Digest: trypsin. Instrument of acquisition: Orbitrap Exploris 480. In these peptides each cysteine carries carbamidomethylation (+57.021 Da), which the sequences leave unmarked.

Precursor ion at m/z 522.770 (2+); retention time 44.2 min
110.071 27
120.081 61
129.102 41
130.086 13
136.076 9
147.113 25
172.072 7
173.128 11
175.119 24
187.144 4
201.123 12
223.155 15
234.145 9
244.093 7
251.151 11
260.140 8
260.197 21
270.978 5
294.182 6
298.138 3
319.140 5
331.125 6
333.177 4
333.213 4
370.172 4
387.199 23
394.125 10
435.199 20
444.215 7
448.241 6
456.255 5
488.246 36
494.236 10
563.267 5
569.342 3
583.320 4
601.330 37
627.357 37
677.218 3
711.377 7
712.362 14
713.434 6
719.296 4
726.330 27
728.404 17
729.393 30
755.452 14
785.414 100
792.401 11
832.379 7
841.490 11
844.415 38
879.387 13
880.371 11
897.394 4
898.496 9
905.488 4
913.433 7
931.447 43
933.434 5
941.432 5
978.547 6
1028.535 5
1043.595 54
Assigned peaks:
mz,ion
173.128,a2
175.119,y1
201.123,b2
298.138,b3-H2O
331.125,internal SDQ
370.172,y3-NH3
387.199,y3
488.246,y4
583.320,y5-H2O
601.330,y5
711.377,y6-H2O
712.362,y6-NH3
729.393,y6
844.415,y7
913.433,y8-H2O
931.447,y8
ID: LSDQLTPDR
Probability correct: 99%
Mods: none | Formula: C43H73N13O17 | Backbone bonds with an ion: 7 of 8 | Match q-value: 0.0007 | Stretches of unproven order: P7-D8